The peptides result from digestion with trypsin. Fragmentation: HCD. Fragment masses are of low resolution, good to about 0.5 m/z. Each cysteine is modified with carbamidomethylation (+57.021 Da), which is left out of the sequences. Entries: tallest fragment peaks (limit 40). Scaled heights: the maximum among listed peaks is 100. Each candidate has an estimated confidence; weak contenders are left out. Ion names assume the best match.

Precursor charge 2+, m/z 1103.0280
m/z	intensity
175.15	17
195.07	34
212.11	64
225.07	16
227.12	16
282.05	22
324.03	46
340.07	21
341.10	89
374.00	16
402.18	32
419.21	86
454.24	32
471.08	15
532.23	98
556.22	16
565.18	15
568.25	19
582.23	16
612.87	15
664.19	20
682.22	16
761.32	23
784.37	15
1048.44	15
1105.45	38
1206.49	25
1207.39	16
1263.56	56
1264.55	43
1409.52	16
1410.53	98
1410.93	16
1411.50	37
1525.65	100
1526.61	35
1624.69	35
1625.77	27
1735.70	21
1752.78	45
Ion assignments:
| m/z | ion |
|---|---|
| 175.15 | y1 |
| 419.21 | y3 |
| 532.23 | y4 |
| 761.32 | y7 |
| 1409.52 | y14 |
| 212.11 | b2 |
| 341.10 | b3 |
| 454.24 | b4 |
| 582.23 | b5 |
| 402.18 | y3-NH3 |
| 195.07 | b2-NH3 |
| 324.03 | b3-NH3 |
| 565.18 | b5-NH3 |
| 664.19 | b6-NH3 |
Peptide: NPELQVDFGTGTGQGGDIPFR (85%); else anything else (15%)
Mods: none | Monoisotopic mass: 2204.0498 Da | Mass error: -3.8 ppm | Measured neutral mass: 2204.041 Da